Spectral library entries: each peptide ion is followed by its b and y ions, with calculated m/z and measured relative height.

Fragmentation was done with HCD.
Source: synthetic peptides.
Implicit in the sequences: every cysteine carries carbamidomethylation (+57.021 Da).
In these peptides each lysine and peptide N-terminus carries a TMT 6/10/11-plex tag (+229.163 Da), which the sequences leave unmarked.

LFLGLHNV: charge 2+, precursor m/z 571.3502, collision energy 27
118.086/2 y1 | 232.129/12 y2 | 343.254/5 b1 |
369.188/23 y3 | 455.789/77 b6++ | 482.272/2 y4 |
512.811/100 b7++ | 539.294/2 y5 | 603.407/4 b3 |
652.378/1 y6 | 660.428/14 b4 | 773.512/56 b5 |
799.446/1 y7 | 910.571/10 b6

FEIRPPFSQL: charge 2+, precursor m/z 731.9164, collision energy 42
132.102/5 y1 | 260.160/5 y2 | 347.193/5 y3 |
377.239/36 b1 | 436.763/3 b5++ | 485.290/2 b6++ |
506.281/100 b2 | 558.824/2 b7++ | 591.314/7 y5 |
602.340/6 b8++ | 619.365/29 b3 | 666.369/5 b9++ |
688.366/70 y6 | 775.466/4 b4 | 844.468/10 y7 |
957.552/21 y8 | 1086.594/7 y9

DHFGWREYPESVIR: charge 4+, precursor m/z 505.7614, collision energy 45
175.119/68 y1 | 241.632/12 b2++ | 288.203/20 y2 |
315.166/2 b3++ | 343.514/2 b6+++ | 343.677/4 b4++ |
345.197/100 b1 | 386.528/2 b7+++ | 387.271/13 y3 |
436.716/3 b5++ | 474.303/42 y4 | 482.256/59 b2 |
514.767/19 b6++ | 579.288/18 b7++ | 603.346/18 y5 |
629.324/6 b3 | 660.820/5 b8++ | 686.346/9 b4 |
696.357/4 y11++ | 700.399/14 y6 | 769.891/2 y12++ |
773.867/2 b10++ | 863.462/6 y7 | 872.425/4 b5 |
992.505/5 y8

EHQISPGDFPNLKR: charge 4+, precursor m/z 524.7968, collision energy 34
175.119/5 y1 | 248.639/7 b2++ | 312.669/92 b3++ |
359.213/11 b1 | 369.211/12 b4++ | 412.727/17 b5++ |
424.914/23 y9+++ | 428.782/7 y5++ | 453.924/3 y10+++ |
496.272/58 b2 | 502.316/75 y6++ | 547.277/1 b8++ |
559.830/6 y7++ | 588.340/23 y8++ | 624.330/23 b3 |
636.867/100 y9++ | 680.383/61 y10++ | 736.925/10 y11++ |
737.414/12 b4 | 824.446/3 b5 | 856.557/2 y5

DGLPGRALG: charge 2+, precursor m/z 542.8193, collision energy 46
189.123/5 y2 | 260.160/1 y3 | 345.197/45 b1 |
402.219/42 b2 | 413.243/14 b6++ | 416.262/4 y4 |
473.283/3 y5 | 515.303/90 b3 | 570.336/27 y6 |
612.355/4 b4 | 669.377/13 b5 | 683.420/7 y7 |
740.441/100 y8 | 825.478/2 b6

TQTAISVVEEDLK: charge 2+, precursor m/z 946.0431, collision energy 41
331.218/44 b1 | 376.276/73 y1 | 459.276/53 b2 |
489.360/100 y2 | 560.324/68 b3 | 604.387/25 y3 |
631.361/93 b4 | 733.429/14 y4 | 744.445/48 b5 |
831.477/50 b6 | 862.472/16 y5 | 930.546/14 b7 |
961.540/14 y6 | 1029.614/10 b8 | 1060.609/5 y7 |
1147.641/14 y8 | 1158.657/6 b9 | 1260.725/6 y9 |
1287.699/2 b10 | 1331.762/3 y10 | 1402.726/6 b11 |
1432.810/2 y11

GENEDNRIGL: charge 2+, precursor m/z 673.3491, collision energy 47
132.102/12 y1 | 189.123/16 y2 | 287.192/37 b1 |
302.207/5 y3 | 416.234/54 b2 | 458.309/11 y4 |
522.749/11 b7++ | 530.277/53 b3 | 572.352/100 y5 |
659.320/30 b4 | 687.378/8 y6 | 774.347/62 b5 |
816.421/2 y7 | 888.390/20 b6 | 930.464/8 y8

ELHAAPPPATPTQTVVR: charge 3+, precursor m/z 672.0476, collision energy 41
175.119/14 y1 | 274.187/2 y2 | 305.182/100 b3++ |
340.700/46 b4++ | 359.213/43 b1 | 373.256/3 y3 |
376.219/26 b5++ | 400.735/6 y7++ | 424.745/3 b6++ |
451.259/3 y8++ | 472.297/65 b2 | 474.303/6 y4 |
535.304/4 y10++ | 583.830/20 y11++ | 602.362/4 y5 |
609.356/51 b3 | 632.356/1 y12++ | 680.393/39 b4 |
703.410/4 y6 | 751.430/18 b5 | 800.462/28 y7 |
901.510/7 y8 | 972.547/8 y9 | 1069.600/28 y10 |
1166.653/11 y11 | 1263.706/3 y12

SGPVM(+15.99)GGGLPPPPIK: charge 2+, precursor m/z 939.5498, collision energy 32
317.202/5 b1 | 374.224/5 b2 | 376.276/27 y1 |
570.345/9 b4 | 586.413/8 y3 | 683.465/34 y4 |
717.380/5 b5 | 774.402/2 b6 | 780.518/32 y5 |
831.423/2 b7 | 877.571/100 y6 | 888.445/10 b8 |
990.655/3 y7 | 1001.529/52 b9 | 1047.676/2 y8 |
1098.582/5 b10 | 1104.698/2 y9 | 1161.719/5 y10

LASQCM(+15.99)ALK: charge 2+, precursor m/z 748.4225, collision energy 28
343.254/100 b1 | 376.276/91 y1 | 414.291/58 b2 |
489.360/24 y2 | 501.323/34 b3 | 560.397/24 y3 |
629.382/36 b4 | 707.432/45 y4 | 789.413/19 b5 |
867.463/13 y5 | 936.448/9 b6 | 995.522/10 y6 |
1007.485/13 b7 | 1082.554/23 y7 | 1120.569/17 b8 |
1153.591/27 y8